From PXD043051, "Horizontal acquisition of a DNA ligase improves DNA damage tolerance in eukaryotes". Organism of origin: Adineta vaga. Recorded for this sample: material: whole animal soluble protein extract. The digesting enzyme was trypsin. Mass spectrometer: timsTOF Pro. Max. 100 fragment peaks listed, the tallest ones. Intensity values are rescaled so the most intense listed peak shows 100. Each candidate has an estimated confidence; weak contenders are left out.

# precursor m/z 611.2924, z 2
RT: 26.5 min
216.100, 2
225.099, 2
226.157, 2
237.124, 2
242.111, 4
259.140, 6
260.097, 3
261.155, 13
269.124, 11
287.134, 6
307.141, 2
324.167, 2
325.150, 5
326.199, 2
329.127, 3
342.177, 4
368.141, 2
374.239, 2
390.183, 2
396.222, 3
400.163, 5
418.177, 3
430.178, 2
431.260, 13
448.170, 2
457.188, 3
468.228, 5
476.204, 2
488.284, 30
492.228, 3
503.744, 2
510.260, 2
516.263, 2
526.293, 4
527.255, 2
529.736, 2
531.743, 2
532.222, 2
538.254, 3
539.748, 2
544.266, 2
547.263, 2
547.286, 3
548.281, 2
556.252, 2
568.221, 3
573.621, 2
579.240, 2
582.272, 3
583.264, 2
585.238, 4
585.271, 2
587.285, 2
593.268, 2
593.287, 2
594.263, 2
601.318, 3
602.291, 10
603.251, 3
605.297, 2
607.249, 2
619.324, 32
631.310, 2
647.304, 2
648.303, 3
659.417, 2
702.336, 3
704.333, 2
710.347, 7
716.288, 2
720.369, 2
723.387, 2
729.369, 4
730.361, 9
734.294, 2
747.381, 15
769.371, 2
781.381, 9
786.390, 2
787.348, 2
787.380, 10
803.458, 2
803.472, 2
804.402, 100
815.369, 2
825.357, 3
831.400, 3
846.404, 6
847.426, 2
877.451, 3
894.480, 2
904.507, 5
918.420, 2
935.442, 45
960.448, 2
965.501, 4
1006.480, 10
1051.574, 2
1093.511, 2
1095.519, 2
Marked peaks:
ion	m/z
y3 +GGK	261.155
y4 +L	374.239
y5 +G	431.260
y6 +G	488.284
y7 +M	619.324
y8 +Q	747.381
y9 +G	804.402
y10 +M	935.442
y10++	468.228
y11 +A	1006.480
y11++	503.744
y12 +S	1093.511
y12++	547.263
b3 +AGS	216.100
b4 +A	287.134
b5 +M	418.177
b7 +GQ	603.251
b8 +M	734.294
y8-NH3	730.361
y9-NH3	787.380
y10-NH3	918.420
y12-H2O++	538.254
b4-H2O	269.124
b5-H2O	400.163
b6-H2O	457.188
b8-H2O	716.288
a4	259.140
a5	390.183
internal MGQM	448.170
Possible identities:
1. AGSAMGQMGGLGGK | confident
Modified residues: none
Elemental formula: C48H84N16O17S2
Error: +5.0 ppm
Intensity explained: 64%
Backbone bonds with an ion: 10 of 13
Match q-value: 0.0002
Stretches of unproven order: A1-G2, G12-K14